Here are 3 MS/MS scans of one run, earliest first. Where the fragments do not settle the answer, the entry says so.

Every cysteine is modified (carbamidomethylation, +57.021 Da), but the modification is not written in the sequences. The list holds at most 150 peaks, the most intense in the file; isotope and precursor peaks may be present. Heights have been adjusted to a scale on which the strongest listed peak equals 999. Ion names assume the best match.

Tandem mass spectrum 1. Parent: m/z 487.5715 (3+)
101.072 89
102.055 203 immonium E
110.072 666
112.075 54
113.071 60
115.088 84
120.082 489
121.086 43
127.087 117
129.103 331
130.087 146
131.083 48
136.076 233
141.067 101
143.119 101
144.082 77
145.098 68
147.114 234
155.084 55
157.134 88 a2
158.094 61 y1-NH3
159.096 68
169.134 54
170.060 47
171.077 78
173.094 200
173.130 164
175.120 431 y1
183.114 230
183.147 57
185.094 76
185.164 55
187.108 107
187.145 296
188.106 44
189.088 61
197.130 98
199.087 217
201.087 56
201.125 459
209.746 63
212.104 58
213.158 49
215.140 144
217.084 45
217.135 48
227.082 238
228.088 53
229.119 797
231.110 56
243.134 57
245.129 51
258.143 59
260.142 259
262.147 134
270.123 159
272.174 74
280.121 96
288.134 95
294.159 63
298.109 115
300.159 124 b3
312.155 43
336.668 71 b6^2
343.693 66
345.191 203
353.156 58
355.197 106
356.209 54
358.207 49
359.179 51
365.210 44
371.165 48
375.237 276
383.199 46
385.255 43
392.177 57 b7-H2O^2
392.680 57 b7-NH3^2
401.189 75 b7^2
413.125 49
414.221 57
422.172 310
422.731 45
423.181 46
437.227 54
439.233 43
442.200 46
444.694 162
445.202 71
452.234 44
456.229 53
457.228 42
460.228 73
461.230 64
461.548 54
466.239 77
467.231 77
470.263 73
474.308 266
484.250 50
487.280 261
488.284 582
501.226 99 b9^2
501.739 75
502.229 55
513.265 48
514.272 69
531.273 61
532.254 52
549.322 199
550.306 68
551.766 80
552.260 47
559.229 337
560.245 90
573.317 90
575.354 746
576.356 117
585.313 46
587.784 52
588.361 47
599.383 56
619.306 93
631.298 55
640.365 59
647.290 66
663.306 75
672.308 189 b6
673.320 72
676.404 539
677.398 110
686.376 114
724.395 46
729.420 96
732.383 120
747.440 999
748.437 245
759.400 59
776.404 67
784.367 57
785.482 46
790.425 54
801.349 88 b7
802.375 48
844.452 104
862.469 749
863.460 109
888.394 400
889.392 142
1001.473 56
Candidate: ALDEDKEAEGDLR
Conf.: about even
Close rivals: none

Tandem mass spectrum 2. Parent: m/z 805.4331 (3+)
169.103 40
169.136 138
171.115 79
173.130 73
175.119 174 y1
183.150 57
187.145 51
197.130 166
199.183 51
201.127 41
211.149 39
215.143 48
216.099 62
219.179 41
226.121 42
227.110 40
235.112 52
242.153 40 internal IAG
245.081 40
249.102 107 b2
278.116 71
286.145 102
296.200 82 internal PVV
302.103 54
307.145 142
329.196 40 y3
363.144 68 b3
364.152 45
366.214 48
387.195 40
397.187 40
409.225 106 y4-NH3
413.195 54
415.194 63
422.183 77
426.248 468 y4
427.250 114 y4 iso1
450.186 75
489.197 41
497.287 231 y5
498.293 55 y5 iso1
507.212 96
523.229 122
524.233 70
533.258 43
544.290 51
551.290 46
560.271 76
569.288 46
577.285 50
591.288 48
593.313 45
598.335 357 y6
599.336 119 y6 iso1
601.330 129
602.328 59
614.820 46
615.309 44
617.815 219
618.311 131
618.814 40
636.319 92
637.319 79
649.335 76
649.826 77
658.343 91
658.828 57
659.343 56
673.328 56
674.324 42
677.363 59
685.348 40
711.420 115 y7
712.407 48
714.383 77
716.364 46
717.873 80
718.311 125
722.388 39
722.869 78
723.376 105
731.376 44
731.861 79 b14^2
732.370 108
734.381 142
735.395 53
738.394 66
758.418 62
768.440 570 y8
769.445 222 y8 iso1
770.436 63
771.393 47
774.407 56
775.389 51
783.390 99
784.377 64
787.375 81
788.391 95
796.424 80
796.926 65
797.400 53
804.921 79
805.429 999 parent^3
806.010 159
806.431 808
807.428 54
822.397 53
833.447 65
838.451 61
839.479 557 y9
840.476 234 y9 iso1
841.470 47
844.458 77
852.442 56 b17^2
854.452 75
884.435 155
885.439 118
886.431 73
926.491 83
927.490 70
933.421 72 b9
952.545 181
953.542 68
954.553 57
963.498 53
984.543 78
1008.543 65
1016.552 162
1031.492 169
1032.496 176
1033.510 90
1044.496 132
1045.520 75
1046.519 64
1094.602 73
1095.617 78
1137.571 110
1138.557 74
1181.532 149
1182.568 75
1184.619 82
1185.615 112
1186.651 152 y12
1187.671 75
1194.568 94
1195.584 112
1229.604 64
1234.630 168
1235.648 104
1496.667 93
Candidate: (pyro)-QHNSGPNSKPVVSFIAGLTAPPGR
Conf.: almost certain
Close rivals: none

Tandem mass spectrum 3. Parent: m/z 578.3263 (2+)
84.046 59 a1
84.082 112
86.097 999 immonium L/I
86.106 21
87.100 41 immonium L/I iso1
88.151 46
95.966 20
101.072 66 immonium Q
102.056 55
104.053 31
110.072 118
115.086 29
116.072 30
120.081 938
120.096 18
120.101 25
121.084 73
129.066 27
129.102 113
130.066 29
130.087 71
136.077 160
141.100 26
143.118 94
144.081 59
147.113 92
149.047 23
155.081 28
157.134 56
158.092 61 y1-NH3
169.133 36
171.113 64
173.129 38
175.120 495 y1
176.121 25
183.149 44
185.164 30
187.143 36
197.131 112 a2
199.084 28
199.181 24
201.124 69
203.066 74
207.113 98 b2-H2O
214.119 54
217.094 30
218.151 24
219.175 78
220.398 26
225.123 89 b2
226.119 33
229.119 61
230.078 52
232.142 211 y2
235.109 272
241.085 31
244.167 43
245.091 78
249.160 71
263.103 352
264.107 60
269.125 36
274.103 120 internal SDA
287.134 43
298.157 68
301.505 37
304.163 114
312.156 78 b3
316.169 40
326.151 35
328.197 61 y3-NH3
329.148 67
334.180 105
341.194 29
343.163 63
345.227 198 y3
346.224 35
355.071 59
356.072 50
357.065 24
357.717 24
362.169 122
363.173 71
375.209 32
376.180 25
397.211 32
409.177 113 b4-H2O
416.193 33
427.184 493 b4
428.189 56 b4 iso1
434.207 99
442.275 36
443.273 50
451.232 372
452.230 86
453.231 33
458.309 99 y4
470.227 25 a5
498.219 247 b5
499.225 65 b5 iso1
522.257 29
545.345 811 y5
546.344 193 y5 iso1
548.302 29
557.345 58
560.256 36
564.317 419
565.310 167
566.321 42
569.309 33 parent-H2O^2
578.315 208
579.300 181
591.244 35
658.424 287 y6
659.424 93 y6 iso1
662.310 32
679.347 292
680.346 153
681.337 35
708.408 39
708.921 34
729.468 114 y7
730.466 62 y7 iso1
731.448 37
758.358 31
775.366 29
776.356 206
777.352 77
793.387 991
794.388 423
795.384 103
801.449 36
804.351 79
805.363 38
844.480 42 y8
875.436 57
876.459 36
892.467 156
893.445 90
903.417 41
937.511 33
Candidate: (pyro)-QLSDAISIIGR
Conf.: almost certain
Close rivals: none

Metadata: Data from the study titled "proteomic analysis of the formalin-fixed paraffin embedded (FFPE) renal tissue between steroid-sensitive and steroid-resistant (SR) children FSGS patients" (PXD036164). The specimen is from Homo sapiens. Pediatric focal segmental glomerulosclerosis patients were compared by steroid response to find proteins and pathways linked to steroid resistance. Formalin-fixed paraffin-embedded renal biopsies from steroid-sensitive and steroid-resistant patients were profiled by label-free LC-MS/MS proteomics. Conditions of this sample: material: kidney biopsy, formalin-fixed paraffin-embedded; clinical group: focal segmental glomerulosclerosis (children). Cleaved with trypsin. The fragmentation method was HCD, and the measurements were made on Q Exactive HF.